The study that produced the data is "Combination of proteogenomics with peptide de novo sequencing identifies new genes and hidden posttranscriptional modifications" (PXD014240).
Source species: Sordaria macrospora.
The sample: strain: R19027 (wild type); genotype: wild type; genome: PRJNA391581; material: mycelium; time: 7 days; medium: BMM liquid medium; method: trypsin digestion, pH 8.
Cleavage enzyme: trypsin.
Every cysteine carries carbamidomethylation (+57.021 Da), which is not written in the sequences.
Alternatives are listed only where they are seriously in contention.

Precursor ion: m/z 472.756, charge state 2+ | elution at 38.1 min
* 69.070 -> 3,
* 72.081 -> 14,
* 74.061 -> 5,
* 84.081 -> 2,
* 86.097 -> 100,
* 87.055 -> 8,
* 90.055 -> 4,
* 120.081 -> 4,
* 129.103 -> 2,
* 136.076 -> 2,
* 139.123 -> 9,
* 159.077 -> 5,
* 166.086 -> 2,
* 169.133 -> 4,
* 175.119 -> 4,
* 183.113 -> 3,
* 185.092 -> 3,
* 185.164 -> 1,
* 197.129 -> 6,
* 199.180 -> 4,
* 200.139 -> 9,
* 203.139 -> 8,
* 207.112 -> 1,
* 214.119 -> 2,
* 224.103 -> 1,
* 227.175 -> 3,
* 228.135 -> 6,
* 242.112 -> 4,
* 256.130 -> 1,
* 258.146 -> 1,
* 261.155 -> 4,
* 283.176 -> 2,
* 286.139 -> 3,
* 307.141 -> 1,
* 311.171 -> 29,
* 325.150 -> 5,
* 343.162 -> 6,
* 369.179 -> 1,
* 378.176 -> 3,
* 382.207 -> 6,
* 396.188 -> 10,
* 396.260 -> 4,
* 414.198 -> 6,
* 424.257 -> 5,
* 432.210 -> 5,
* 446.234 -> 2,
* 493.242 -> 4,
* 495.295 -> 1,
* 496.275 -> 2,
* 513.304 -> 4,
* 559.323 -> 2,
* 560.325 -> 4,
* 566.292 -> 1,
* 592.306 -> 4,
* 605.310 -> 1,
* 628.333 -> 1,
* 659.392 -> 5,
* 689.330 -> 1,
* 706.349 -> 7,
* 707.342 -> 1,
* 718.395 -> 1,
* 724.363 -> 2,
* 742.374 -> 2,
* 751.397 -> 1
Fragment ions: y1 +A at 90.055, y2 +I at 203.139, y5 +PVN at 513.304, b2 +AS at 159.077, b5 +TTA at 432.210, b7 +PV at 628.333, b8 +N at 742.374, y5-NH3 at 496.275, b3-H2O at 242.112, b4-H2O at 343.162, b5-H2O at 414.198, b8-H2O at 724.363, internal PV-CO at 169.133, internal PV at 197.129, internal NI-CO at 200.139, internal VN at 214.119, internal NI at 228.135, internal PVN at 311.171, internal APVN at 382.207, internal PVNI at 424.257, immonium V at 72.081, immonium T at 74.061, immonium L/I at 86.097, immonium N at 87.055
ID: ASTTAPVNIA [99%]
Calculated mass: 943.4975 Da
Share of listed intensity explained: 68%
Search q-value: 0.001
Observed mass: 943.497 Da
Peptide ends: one end was not made by the enzyme
Residues whose order the peaks leave open: A1-S2, T3-A5, P6-V7